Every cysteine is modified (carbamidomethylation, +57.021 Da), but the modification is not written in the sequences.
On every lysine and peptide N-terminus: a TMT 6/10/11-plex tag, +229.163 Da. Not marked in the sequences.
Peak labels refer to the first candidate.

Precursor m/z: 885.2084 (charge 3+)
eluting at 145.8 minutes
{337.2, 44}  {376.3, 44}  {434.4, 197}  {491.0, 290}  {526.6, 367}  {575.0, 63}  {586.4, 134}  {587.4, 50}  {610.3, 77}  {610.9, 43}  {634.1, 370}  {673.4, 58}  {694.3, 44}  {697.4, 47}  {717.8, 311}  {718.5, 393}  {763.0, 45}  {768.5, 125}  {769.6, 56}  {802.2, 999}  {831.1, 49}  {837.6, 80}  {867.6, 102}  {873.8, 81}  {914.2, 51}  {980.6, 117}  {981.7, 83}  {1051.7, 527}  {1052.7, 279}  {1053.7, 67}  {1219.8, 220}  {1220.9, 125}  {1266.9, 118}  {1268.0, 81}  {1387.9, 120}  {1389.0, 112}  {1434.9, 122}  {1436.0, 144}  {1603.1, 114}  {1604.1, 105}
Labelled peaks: 337.2 -> y4++, 376.3 -> y1, 434.4 -> b7++, 491.0 -> b8++, 526.6 -> b9++, 575.0 -> b10++, 586.4 -> y3, 587.4 -> y3 iso1, 634.1 -> y11++, 673.4 -> y4, 694.3 -> b13++, 697.4 -> b5, 717.8 -> y13++, 768.5 -> b6, 769.6 -> b6 iso1, 802.2 -> y15++, 837.6 -> y16++, 867.6 -> b7, 980.6 -> b8, 981.7 -> b8 iso1, 1051.7 -> b9, 1052.7 -> b9 iso1, 1219.8 -> b11, 1220.9 -> b11 iso1, 1266.9 -> y11, 1268.0 -> y11 iso1, 1387.9 -> b13, 1389.0 -> b13 iso1, 1434.9 -> y13, 1603.1 -> y15, 1604.1 -> y15 iso1
Assignment: ALSPVAVLAPAPAPGPLAASSPLK, probability 90%
Modifications: only the fixed ones | Elemental formula: C118[13C]8H211N27[15N]2O32 | Mass error: +1.9 ppm | Matched intensity: 85% | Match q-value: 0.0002 | Source protein: WW domain-containing protein (PAPYR_5035, A0ABQ8UL73) | Residues: 307-330 | Organism: Paratrimastix pyriformis

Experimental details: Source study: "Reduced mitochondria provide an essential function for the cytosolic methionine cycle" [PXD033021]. Sample organism: Paratrimastix pyriformis. The sample: material: cells; tmt channels: differential centrifugation subcellular fractions (LOPIT). The protease here was trypsin. Fragmentation was carried out by CID, with Orbitrap Fusion as the instrument. Fragments were measured at unit resolution, so match them within 0.5 m/z.